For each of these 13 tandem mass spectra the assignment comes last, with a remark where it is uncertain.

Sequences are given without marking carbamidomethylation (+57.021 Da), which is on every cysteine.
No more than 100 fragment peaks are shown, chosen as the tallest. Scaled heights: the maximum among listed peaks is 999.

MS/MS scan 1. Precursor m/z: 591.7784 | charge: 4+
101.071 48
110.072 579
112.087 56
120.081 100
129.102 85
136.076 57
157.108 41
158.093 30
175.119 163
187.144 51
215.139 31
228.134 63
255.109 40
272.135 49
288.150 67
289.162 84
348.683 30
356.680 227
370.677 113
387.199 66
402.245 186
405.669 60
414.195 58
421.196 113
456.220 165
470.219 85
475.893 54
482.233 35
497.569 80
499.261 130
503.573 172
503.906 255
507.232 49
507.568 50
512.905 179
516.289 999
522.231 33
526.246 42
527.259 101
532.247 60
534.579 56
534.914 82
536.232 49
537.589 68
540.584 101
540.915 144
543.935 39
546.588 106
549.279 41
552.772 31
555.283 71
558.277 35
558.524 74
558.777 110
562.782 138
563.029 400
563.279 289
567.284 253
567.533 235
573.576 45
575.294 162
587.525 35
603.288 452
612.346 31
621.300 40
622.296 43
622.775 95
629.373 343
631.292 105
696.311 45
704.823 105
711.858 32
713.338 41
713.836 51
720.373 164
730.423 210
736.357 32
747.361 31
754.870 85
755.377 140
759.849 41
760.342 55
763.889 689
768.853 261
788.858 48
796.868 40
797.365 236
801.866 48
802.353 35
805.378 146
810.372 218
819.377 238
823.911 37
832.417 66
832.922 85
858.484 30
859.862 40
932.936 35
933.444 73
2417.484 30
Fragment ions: imm(Q) at 101.071, imm(H) at 110.072, imm(R-NH3) at 112.087, imm(F) at 120.081, imm(Y) at 136.076, y1-H2O+ at 157.108, y1-NH3+ at 158.093, y1+ at 175.119, int(TI-CO) at 187.144, int(TI) at 215.139, int(IN) at 228.134, y2-NH3+ at 272.135, y2+ at 289.162, b6-H3PO4++ at 370.677, b3+ at 387.199, y3+ at 402.245, b7-H3PO4++ at 414.195, b4-H3PO4+ at 456.220, y4-NH3+ at 499.261, y4+ at 516.289, int(SYRD) at 522.231, y13+++ at 555.283, p-H3PO4++++ at 567.284, p-H3PO4++++ M+1 at 567.533, p-NH3++++ at 587.525, b5-H3PO4+ at 603.288, y5-NH3+ at 612.346, y5+ at 629.373, b10-H3PO4++ at 631.292, b11-H3PO4++ at 704.823, y11-NH3++ at 711.858, y11++ at 720.373, y6+ at 730.423, y12-NH3++ at 755.377, y12++ at 763.889, b12-H3PO4++ at 768.853, b13-H3PO4++ at 819.377, y13-NH3++ at 823.911, y13++ at 832.417, y13++ M+1 at 832.922, y7+ at 858.484, b15-H3PO4++ at 932.936, b15-H3PO4++ M+1 at 933.444
Proposed peptide: RTES[Phospho]FHSYRDFQTINLNR (confidence 90%) / RT[Phospho]ESFHSYRDFQTINLNR (confidence 5%)
Same sequence; the site is what is uncertain.

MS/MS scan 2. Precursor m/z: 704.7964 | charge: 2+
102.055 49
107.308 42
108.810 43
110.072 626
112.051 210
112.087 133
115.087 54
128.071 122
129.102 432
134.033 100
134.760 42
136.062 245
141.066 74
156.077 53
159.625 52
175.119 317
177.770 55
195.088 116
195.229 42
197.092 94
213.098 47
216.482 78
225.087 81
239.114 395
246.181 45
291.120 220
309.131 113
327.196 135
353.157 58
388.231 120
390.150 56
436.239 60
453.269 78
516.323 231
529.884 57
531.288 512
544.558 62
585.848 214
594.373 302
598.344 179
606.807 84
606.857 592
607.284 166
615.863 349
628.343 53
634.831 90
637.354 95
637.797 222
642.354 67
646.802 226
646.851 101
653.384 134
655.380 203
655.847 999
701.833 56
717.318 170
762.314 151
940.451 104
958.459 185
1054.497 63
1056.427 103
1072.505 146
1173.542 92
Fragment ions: none made
Proposed peptide: none found

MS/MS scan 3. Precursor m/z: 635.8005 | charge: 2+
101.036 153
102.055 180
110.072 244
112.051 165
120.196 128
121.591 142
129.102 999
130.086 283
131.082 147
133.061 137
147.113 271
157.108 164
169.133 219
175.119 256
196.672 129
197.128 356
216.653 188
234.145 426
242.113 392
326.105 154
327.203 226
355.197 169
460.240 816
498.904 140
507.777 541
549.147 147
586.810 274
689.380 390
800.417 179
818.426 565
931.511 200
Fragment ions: imm(E) at 102.055, y1-H2O+ at 129.102, y1-NH3+ at 130.086, a2+ at 131.082, y1+ at 147.113, y2+ at 234.145, b3-H3PO4+ at 242.113, int(TKP) at 327.203, b4-H3PO4+ at 355.197, y4+ at 460.240, y9-H3PO4++ at 507.777, p-H3PO4++ at 586.810, y6+ at 689.380, y7-H2O+ at 800.417, y7+ at 818.426, y8+ at 931.511
Proposed peptide: SAT[Phospho]LETKPESK (confidence 85%) / S[Phospho]ATLETKPESK (confidence 15%)
Same sequence; the site is what is uncertain.

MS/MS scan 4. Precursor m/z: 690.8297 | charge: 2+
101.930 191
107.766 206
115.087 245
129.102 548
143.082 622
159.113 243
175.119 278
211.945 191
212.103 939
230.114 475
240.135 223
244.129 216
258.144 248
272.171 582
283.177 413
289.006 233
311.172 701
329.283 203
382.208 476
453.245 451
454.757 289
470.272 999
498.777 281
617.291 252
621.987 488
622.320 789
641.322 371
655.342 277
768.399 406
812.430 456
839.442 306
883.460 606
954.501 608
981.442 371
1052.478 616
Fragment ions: a2+ at 115.087, b2+ at 143.082, y1+ at 175.119, b3-H2O+ at 212.103, b3+ at 230.114, int(ASV-H2O) at 240.135, int(ASV) at 258.144, y2+ at 272.171, b4-H2O+ at 311.172, b5-H2O+ at 382.208, b6-H2O+ at 453.245, y4+ at 470.272, y6-NH3+ at 641.322, y8-H3PO4+ at 812.430, y9-H3PO4+ at 883.460, y10-H3PO4+ at 954.501, y9+ at 981.442, y10+ at 1052.478
Proposed peptide: AASVAAAT[Phospho]TSPTPR (confidence 60%) / AASVAAATTS[Phospho]PTPR (confidence 25%) / AASVAAATT[Phospho]SPTPR (confidence 10%)
Same sequence; the site is what is uncertain.

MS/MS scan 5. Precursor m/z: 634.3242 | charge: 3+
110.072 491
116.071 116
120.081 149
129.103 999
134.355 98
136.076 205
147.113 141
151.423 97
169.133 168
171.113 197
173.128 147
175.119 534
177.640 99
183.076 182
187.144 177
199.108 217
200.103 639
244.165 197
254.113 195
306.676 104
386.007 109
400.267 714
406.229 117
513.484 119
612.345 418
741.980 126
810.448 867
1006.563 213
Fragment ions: none made
Proposed peptide: no confident match

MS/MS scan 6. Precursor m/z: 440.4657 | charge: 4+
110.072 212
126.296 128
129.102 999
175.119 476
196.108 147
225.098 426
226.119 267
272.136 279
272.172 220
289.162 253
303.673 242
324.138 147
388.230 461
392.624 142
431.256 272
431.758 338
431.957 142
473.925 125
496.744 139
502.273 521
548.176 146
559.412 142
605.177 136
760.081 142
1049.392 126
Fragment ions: none made
Proposed peptide: no reliable match

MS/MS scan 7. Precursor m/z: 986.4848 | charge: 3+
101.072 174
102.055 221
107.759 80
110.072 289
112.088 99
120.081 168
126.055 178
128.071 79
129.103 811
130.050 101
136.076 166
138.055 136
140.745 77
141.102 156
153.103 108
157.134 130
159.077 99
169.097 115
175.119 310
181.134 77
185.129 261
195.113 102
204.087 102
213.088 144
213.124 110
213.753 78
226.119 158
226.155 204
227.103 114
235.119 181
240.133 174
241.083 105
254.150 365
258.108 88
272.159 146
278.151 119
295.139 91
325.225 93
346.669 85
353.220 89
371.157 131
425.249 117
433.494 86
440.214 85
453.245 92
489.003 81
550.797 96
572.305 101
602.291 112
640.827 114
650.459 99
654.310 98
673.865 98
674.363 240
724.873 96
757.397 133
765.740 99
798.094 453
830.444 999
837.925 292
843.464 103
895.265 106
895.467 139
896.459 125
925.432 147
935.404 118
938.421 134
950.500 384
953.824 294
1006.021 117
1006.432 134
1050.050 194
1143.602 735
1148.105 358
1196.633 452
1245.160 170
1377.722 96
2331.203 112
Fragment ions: none made
Proposed peptide: no peptide assigned

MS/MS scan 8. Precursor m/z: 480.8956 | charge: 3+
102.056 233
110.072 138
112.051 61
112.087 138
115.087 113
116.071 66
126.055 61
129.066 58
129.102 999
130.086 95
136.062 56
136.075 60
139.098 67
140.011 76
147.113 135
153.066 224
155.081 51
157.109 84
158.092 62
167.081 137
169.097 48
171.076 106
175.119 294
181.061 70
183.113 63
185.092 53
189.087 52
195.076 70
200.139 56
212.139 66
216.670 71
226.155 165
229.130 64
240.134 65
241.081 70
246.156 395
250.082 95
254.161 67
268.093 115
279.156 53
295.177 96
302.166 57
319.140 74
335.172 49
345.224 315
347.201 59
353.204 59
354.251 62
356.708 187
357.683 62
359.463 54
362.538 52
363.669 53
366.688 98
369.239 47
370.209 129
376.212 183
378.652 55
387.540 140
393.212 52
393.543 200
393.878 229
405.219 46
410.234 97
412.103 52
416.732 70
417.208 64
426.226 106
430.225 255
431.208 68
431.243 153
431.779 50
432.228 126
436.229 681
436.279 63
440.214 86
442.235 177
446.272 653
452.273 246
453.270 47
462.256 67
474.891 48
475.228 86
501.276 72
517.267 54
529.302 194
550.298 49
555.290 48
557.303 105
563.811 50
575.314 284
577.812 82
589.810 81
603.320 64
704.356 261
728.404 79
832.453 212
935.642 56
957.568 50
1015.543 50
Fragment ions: a1+ at 102.056, imm(R-NH3) at 112.087, y1-H2O+ at 157.109, y1-NH3+ at 158.092, y1+ at 175.119, a2+ at 189.087, y2-NH3+ at 229.130, y2+ at 246.156, y5-H2O++ at 279.156, y3+ at 345.224, y9+++ at 353.204, int(PKK) at 354.251, y7++ at 416.732, y4+ at 446.272, p-H2O+++ at 474.891, y9++ at 529.302, y5-H2O+ at 557.303, y10-H3PO4++ at 563.811, y5+ at 575.314, y6+ at 704.356, y7+ at 832.453
Proposed peptide: ESS[Phospho]PKKEETVAR (confidence 95%)

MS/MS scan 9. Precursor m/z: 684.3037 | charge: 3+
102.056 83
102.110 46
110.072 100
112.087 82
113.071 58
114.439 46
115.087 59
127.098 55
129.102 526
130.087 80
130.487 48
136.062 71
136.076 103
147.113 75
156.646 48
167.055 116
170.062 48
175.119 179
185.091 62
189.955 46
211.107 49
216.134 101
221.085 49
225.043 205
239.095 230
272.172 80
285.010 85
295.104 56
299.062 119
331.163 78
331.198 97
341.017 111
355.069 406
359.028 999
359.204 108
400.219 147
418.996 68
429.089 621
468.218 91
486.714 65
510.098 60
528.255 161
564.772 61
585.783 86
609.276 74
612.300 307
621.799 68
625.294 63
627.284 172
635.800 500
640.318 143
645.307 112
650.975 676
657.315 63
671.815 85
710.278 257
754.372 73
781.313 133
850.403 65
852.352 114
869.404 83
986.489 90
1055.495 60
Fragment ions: imm(E) at 102.056, imm(H) at 110.072, y1-H2O+ at 129.102, y1-NH3+ at 130.087, y1+ at 147.113, b2+ at 216.134, b3+ at 331.163, y3+ at 331.198, y4-H3PO4+ at 400.219, b4+ at 468.218, b8++ at 486.714, y6-H3PO4+ at 612.300, b11-NH3++ at 627.284, b11++ at 635.800, y6+ at 710.278, y8-H3PO4+ at 754.372, y7+ at 781.313, y8+ at 852.352, y16-H3PO4++ at 869.404
Proposed peptide: SKDHSKECINAAPDS[Phospho]PSK (confidence 98%)

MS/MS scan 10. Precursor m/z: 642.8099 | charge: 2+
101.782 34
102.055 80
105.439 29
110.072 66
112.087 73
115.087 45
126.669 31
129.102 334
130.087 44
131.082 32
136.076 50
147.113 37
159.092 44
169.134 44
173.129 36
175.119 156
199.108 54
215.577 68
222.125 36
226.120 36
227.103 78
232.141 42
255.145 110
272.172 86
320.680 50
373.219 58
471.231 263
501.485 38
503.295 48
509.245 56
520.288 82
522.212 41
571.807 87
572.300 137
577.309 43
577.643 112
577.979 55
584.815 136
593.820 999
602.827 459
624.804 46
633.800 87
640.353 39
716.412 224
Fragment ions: none made
Proposed peptide: no reliable match

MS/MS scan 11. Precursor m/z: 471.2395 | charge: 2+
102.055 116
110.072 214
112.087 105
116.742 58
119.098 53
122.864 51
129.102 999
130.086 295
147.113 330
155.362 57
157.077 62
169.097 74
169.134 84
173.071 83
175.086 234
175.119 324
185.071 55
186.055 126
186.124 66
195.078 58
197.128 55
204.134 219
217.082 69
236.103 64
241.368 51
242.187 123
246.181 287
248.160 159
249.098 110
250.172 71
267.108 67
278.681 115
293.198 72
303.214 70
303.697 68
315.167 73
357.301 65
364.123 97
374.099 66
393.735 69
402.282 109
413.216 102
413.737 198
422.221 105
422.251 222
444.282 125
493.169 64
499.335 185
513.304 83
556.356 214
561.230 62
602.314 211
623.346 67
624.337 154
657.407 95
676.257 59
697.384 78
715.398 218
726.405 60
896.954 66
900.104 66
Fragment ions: imm(E) at 102.055, y1-H2O+ at 129.102, y1-NH3+ at 130.086, y1+ at 147.113, y2-H2O+ at 186.124, y2+ at 204.134, b2+ at 242.187, y3-H2O+ at 315.167, p-H3PO4++ at 422.251, y6-H3PO4+ at 602.314, b7-H3PO4+ at 697.384, y7-H3PO4+ at 715.398
Proposed peptide: KLS[Phospho]LSEGK (confidence 90%)

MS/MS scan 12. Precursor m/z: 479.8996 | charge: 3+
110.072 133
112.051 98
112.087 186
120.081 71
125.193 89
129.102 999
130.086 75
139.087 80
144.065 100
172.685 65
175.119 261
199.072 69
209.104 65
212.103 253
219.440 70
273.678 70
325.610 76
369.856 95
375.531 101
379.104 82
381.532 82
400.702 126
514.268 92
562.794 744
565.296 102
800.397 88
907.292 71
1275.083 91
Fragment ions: none made
Proposed peptide: no confident match

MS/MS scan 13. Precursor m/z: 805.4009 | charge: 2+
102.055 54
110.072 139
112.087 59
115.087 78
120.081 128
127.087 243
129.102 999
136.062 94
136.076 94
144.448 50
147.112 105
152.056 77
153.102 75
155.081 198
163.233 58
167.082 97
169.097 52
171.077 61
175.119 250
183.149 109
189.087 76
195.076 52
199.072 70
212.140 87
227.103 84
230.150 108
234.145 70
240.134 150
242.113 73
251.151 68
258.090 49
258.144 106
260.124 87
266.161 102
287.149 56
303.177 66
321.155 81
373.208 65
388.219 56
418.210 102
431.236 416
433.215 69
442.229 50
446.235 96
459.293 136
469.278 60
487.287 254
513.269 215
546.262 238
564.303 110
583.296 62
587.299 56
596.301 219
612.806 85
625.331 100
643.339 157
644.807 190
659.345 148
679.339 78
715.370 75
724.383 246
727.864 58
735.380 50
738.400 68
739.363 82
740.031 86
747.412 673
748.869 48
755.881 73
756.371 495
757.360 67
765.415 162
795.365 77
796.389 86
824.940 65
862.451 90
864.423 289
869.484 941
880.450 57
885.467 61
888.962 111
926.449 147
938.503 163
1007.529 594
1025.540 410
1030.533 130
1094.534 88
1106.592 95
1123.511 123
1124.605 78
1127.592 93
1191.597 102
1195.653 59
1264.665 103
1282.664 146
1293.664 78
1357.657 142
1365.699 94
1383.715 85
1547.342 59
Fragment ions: imm(R-NH3) at 112.087, y1+ at 175.119, b2-H2O+ at 212.140, b2+ at 230.150, int(SAV-H2O) at 240.134, int(TSA-H2O) at 242.113, int(SAV) at 258.144, int(TSA) at 260.124, y2+ at 303.177, b4+ at 388.219, y3+ at 431.236, a5+ at 459.293, b5-H2O+ at 469.278, b5+ at 487.287, y9-H3PO4++ at 513.269, y4+ at 546.262, b7-H3PO4+ at 643.339, y5+ at 659.345, p-H2O++ at 796.389, y7+ at 869.484, y8-H3PO4+ at 938.503, y9-H3PO4+ at 1025.540, y9+ at 1123.511, y10-H3PO4+ at 1124.605, y11-H3PO4+ at 1195.653, y12-H3PO4+ at 1282.664, y13-H3PO4+ at 1383.715
Proposed peptide: KTSAVSS[Phospho]PLLDQQR (confidence 98%)

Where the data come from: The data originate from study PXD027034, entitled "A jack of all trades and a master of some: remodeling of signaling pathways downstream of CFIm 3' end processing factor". Organism: Homo sapiens. Mass spectrometer: Q Exactive HF.